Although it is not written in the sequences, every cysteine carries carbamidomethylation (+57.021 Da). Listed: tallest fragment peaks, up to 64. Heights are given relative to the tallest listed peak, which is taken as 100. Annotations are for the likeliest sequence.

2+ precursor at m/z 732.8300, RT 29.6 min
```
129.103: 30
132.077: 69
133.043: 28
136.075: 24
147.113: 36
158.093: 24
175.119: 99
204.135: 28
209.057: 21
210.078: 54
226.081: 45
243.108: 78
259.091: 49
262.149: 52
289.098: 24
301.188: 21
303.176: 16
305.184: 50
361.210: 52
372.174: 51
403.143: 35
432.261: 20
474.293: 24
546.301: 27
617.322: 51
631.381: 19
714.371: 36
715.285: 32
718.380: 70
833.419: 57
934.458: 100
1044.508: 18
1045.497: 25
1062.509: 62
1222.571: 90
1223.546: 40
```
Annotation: 175.119 (y1), 262.149 (y2), 432.261 (y4), 546.301 (y5), 718.380 (y7), 833.419 (y8), 934.458 (y9), 1062.509 (y10), 1222.571 (y11), 243.108 (b2), 403.143 (b3), 158.093 (y1-NH3), 1044.508 (y10-H2O), 1045.497 (y10-NH3), 226.081 (b2-NH3), 289.098 (QC internal), 133.043 (imm. C(cam))
Rank 1: NQCQTDTANAVSR
Assignment confidence: 99%
Theoretical neutral mass: 1463.6423 Da; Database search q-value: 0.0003; From protein: Growth factor receptor-bound protein 10 (Grb10, P0CE43); Protein positions: 148-160; Species: Rattus norvegicus

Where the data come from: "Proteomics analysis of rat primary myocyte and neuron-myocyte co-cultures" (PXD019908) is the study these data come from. The sample under study is from Rattus norvegicus. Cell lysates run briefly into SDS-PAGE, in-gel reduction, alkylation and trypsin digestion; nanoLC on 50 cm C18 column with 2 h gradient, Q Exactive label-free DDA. Recorded for this sample: material: neonatal cardiomyocyte and sympathetic neuron co-culture cells; treatment: co-culture with sympathetic stellate neurons. The proteins underwent trypsin digestion. For these measurements the instrument was Q Exactive.